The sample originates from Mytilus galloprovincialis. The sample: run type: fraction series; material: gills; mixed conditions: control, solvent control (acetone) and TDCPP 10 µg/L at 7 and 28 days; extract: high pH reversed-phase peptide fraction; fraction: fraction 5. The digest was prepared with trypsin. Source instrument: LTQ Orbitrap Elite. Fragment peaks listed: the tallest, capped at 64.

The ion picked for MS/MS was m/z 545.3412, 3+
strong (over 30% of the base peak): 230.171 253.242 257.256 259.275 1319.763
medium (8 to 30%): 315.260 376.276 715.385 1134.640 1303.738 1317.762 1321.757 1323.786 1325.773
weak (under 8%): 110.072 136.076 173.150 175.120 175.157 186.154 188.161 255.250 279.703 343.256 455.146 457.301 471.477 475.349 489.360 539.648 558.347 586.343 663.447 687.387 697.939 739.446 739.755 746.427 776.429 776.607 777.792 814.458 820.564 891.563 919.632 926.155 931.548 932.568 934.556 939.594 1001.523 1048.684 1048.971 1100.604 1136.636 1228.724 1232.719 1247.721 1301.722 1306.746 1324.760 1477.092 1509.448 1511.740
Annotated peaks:
ion	m/z
cleaved tag	230.17
a1+	315.26
b1+	343.26
y1+	376.28
b2+	457.30
a3+	558.35
b3+	586.34
a4+	687.39
b4+	715.39
b5+	814.46
y3+	820.56
y4+	919.63
y5+	1048.68
Proposed peptide: (tmt)-INEEVSK(tmt)K(tmt)
Estimated confidence: good, 90%
PTMs: a TMT 6/10/11-plex tag on the N-terminus, a TMT 6/10/11-plex tag on K7 and a TMT 6/10/11-plex tag on K8; Backbone bonds with an ion: 6 of 7; Order not fixed by the main ion series: S6-K7